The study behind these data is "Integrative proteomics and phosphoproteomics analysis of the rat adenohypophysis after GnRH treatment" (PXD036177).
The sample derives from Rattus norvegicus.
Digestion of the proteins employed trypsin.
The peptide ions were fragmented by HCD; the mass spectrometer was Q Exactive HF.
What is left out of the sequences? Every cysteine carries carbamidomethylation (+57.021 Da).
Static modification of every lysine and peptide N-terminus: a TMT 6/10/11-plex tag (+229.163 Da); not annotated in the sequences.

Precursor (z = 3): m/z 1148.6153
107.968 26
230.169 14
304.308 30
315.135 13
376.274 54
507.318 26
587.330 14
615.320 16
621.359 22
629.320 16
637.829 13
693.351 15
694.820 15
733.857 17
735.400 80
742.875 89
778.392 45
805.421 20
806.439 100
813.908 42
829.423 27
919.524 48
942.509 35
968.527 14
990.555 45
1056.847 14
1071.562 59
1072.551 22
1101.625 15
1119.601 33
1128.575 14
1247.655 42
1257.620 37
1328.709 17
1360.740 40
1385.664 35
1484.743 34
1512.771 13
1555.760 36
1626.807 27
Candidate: EVEQNLEGEQVAALSSGLIQEALANNMK
Confidence in the match: very high
Also possible: none
Chemical formula: C141[13C]8H249N37[15N]2O51S
Calculated mass: 3442.8019 Da
Explained intensity: 66%
Protein: Microtubule-actin cross-linking factor 1 (Macf1, D3ZHV2)
Taxon: Rattus norvegicus
Observed mass: 3442.824 Da
What each peak is:
y1: 376.274
y2: 507.318
y3: 621.359
y4: 735.400
y5: 806.439
y6: 919.524
y7: 990.555
y8: 1119.601
y9: 1247.655
y10: 1360.740
b3: 587.330
b5: 829.423
b6: 942.509
b7: 1071.562
b8: 1128.575
b9: 1257.620
b10: 1385.664
b11: 1484.743
b12: 1555.760
b13: 1626.807
y9-18^2+: 615.320
tag ion: 230.169